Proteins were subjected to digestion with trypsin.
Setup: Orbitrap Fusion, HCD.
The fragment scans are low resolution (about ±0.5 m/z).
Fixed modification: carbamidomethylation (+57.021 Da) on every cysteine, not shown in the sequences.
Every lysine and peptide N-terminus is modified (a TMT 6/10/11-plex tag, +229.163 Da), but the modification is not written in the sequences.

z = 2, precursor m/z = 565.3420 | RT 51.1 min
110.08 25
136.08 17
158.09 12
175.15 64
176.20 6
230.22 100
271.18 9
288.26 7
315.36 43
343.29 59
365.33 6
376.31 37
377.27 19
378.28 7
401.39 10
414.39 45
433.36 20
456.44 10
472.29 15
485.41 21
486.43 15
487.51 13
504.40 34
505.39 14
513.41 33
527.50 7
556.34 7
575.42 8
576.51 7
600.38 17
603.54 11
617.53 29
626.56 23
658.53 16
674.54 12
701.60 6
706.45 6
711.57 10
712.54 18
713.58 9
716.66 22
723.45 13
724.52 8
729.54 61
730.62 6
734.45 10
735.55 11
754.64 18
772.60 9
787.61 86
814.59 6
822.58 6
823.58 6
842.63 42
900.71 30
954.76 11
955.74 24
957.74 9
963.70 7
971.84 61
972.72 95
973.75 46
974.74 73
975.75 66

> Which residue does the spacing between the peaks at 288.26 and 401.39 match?
The separation is 113.13, consistent with leucine or isoleucine (L/I) at residue mass 113.08.

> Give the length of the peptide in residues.
Peptide length = 7 residues.

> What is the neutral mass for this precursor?
1128.669 Da, obtained as 2 × (m/z − 1.00728).

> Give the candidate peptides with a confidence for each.
LEQELLR
Certainty: probable
Close rivals: LEQEIIR [unlikely]

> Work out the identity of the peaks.
175.15 = y1, 288.26 = y2, 315.36 = a1, 343.29 = b1, 401.39 = y3, 472.29 = b2, 556.34 = precursor-H2O²⁺, 600.38 = b3, 658.53 = y5, 701.60 = a4, 711.57 = b4-H2O, 712.54 = b4-NH3, 713.58 = b4-NH3 13C, 729.54 = b4, 730.62 = b4 13C, 787.61 = y6, 814.59 = a5, 842.63 = b5, 955.74 = b6